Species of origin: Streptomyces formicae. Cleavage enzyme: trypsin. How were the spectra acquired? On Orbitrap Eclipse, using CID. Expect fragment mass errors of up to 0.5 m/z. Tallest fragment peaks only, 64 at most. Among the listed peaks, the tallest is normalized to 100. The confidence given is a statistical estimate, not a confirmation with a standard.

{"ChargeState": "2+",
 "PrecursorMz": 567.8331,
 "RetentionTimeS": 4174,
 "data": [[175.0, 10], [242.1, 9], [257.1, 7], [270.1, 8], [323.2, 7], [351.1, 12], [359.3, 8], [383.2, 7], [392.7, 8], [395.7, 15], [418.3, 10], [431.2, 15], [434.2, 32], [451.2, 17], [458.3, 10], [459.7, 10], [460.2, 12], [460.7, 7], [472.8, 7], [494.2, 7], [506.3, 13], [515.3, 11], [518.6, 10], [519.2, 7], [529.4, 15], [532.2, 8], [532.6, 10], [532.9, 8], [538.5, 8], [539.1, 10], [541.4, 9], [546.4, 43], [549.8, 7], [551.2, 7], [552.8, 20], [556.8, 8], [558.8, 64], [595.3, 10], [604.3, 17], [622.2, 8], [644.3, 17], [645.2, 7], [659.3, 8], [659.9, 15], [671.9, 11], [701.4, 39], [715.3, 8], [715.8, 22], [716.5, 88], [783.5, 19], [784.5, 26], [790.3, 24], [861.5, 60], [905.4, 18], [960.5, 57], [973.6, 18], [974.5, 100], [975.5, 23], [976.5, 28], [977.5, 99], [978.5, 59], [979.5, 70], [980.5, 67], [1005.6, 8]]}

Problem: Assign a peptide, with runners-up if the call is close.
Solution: [+304.2071]-EGLWAVR
Match probability: 95%

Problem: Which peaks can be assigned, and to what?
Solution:
y1	175.0
y5	644.3
y5^2	323.2
y6	701.4
b1	434.2
b3	604.3
b4	790.3
b5	861.5
b6	960.5
y2-NH3	257.1
prec-H2O^2	558.8
y5+i	645.2